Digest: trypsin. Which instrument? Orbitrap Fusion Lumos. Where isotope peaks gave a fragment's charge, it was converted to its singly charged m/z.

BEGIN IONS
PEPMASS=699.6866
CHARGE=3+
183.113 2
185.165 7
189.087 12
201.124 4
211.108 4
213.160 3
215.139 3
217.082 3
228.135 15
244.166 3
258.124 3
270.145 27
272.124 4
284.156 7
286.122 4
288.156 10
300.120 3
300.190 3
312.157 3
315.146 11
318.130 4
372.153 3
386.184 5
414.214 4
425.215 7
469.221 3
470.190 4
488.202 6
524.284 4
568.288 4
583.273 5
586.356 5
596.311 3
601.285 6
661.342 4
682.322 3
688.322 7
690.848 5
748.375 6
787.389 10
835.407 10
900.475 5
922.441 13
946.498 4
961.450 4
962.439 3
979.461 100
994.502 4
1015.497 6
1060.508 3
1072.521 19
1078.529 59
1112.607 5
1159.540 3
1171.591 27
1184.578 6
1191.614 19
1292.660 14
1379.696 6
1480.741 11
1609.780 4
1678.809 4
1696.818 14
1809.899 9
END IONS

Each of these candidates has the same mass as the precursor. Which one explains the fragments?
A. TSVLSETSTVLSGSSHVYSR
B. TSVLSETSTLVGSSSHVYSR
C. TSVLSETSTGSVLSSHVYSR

B, which is TSVLSETSTLVGSSSHVYSR. Matches among the b and y ions: 17 for A, 19 for B and 16 for C.

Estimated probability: 99%
Ions assigned: 425.215 = y3; 524.284 = y4; 661.342 = y5; 748.375 = y6; 835.407 = y7; 922.441 = y8; 979.461 = y9; 1078.529 = y10; 1191.614 = y11; 596.311 = y11(2+); 1292.660 = y12; 1379.696 = y13; 1480.741 = y14; 1609.780 = y15; 1696.818 = y16; 1809.899 = y17; 189.087 = b2; 288.156 = b3; 787.389 = b16(2+); 961.450 = y9-H2O; 962.439 = y9-NH3; 1678.809 = y16-H2O; 270.145 = b3-H2O; 183.113 = LS-H2O internal; 185.165 = VL-CO internal; 201.124 = LS internal; 213.160 = VL internal; 215.139 = TL internal; 217.082 = SE internal; 300.120 = SET-H2O internal; 300.190 = SVL internal; 318.130 = SET internal